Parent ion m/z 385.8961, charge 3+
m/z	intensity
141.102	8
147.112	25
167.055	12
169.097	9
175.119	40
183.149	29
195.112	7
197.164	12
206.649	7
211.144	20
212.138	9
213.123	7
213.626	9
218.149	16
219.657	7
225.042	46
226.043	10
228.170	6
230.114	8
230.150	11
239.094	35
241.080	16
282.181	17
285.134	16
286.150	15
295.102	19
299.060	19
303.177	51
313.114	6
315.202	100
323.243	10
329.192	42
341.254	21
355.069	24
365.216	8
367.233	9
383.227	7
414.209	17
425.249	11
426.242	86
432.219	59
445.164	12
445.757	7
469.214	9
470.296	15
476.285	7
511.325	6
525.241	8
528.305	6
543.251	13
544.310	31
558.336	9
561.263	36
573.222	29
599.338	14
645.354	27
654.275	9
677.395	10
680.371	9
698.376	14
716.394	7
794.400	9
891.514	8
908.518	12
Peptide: TKPLATTQPAK [0.99]
Theoretical neutral mass: 1154.6659 Da
Cleavages seen: 7 of 10
Source protein: Microtubule-associated protein 4 (MAP4, P27816)
Species: Homo sapiens
Measured neutral mass: 1154.666 Da
Residues the ladder does not order: T1-K2, P3-L4, T7-Q8
Peak assignments:
141.102	8	unknown
147.112	25	y1
167.055	12	unknown
169.097	9	unknown
175.119	40	unknown
183.149	29	unknown
195.112	7	unknown
197.164	12	unknown
206.649	7	unknown
211.144	20	unknown
212.138	9	b2-H2O
213.123	7	b2-NH3
213.626	9	unknown
218.149	16	y2
219.657	7	unknown
225.042	46	unknown
226.043	10	unknown
228.170	6	unknown
230.114	8	unknown
230.150	11	b2
239.094	35	unknown
241.080	16	unknown
282.181	17	int. PLA
285.134	16	unknown
286.150	15	unknown
295.102	19	unknown
299.060	19	unknown
303.177	51	unknown
313.114	6	unknown
315.202	100	y3
323.243	10	unknown
329.192	42	unknown
341.254	21	unknown
355.069	24	unknown
365.216	8	unknown
367.233	9	unknown
383.227	7	int. PLAT
414.209	17	unknown
425.249	11	y4-H2O
426.242	86	unknown
432.219	59	unknown
445.164	12	unknown
445.757	7	unknown
469.214	9	unknown
470.296	15	unknown
476.285	7	unknown
511.325	6	b5
525.241	8	unknown
528.305	6	unknown
543.251	13	unknown
544.310	31	y5
558.336	9	unknown
561.263	36	unknown
573.222	29	unknown
599.338	14	unknown
645.354	27	y6
654.275	9	unknown
677.395	10	unknown
680.371	9	unknown
698.376	14	y7-H2O
716.394	7	y7
794.400	9	unknown
891.514	8	unknown
908.518	12	y9-H2O

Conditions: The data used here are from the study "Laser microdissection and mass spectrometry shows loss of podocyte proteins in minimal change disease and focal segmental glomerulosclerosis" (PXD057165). The sample was obtained from Homo sapiens. The sample: material: kidney glomeruli (laser-microdissected, FFPE biopsy); clinical group: membranous nephropathy. Digestion enzyme: trypsin. Acquisition was done on Q Exactive.